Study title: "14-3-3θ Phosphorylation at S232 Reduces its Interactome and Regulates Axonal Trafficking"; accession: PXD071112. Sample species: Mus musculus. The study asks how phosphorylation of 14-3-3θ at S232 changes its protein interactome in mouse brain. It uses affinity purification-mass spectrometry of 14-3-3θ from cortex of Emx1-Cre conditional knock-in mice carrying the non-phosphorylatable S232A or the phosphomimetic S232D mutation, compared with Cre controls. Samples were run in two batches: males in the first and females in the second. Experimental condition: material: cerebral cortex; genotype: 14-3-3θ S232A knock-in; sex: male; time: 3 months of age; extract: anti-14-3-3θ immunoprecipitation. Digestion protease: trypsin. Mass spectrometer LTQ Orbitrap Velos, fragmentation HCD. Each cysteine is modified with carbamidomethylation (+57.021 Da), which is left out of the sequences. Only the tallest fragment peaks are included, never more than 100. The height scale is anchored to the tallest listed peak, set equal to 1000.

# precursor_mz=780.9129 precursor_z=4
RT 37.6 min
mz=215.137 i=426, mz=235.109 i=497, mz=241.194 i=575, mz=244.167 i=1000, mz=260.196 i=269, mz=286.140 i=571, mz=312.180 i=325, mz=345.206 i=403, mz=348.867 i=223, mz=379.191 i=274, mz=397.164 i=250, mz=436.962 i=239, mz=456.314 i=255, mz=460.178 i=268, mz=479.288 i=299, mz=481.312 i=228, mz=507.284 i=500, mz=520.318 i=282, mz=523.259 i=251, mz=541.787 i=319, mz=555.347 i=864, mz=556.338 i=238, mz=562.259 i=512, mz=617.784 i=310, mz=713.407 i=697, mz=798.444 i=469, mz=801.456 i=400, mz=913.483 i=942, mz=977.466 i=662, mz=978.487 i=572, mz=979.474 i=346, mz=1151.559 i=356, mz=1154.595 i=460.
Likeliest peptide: GLDFEIPPPSPPLNLHELSGPAEGTPLTPK
Reliability: 0.60
Lower-ranked matches: nothing close
Precursor neutral mass: 3119.622 Da
Fragment assignments: 244.167 = y2, 913.483 = y9, 555.347 = y5, 713.407 = y7, 286.140 = b3, 562.259 = b5, 1154.595 = y12, 345.206 = y3